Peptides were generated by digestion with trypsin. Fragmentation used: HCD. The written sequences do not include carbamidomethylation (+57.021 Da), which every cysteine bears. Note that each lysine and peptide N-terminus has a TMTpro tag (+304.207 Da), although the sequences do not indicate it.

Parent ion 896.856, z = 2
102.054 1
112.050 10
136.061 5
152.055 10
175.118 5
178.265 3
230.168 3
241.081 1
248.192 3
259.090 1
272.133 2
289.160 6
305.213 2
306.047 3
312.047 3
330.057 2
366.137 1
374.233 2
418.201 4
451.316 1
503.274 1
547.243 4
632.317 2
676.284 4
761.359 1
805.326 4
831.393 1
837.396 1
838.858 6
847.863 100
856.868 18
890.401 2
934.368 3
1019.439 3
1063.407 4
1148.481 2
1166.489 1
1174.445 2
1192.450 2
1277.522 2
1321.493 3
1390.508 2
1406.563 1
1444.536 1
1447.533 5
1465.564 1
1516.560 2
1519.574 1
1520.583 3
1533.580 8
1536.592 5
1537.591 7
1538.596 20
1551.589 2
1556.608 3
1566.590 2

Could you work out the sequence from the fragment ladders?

From precursor m/z 896.856 and charge 2+, the neutral mass comes to 1791.697 Da.

We read the y series from the C-terminus, starting from water plus a proton (19.018):
y1 175.118: +156.100 = R
y2 289.160: +114.042 = N
y3 418.201: +129.041 = E
y4 547.243: +129.042 = E
y5 676.284: +129.041 = E
y6 805.326: +129.042 = E
y7 934.368: +129.042 = E
y8 1063.407: +129.039 = E
y9 1192.450: +129.043 = E
y10 1321.493: +129.043 = E
What is left from the last y ion to MH+: 471.21 = S(+79.97) with the terminal +304.21

matched_peptide = S[+79.9663]EEEEEEEENR; calculated_mass = 1791.701 Da.

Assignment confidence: 0.99
Assigned peaks: 102.05 -> E immonium | 175.12 -> y(1) | 241.08 -> EE-H2O internal | 259.09 -> EE internal | 272.13 -> y(2)-NH3 | 289.16 -> y(2) | 305.21 -> cleaved tag | 418.20 -> y(3) | 503.27 -> b(2)-H3PO4 | 547.24 -> y(4) | 632.32 -> b(3)-H3PO4 | 676.28 -> y(5) | 761.36 -> b(4)-H3PO4 | 805.33 -> y(6) | 847.86 -> parent-H3PO4²⁺ | 890.40 -> b(5)-H3PO4 | 934.37 -> y(7) | 1019.44 -> b(6)-H3PO4 | 1063.41 -> y(8) | 1148.48 -> b(7)-H3PO4 | 1174.45 -> y(9)-H2O | 1192.45 -> y(9) | 1277.52 -> b(8)-H3PO4 | 1321.49 -> y(10) | 1406.56 -> b(9)-H3PO4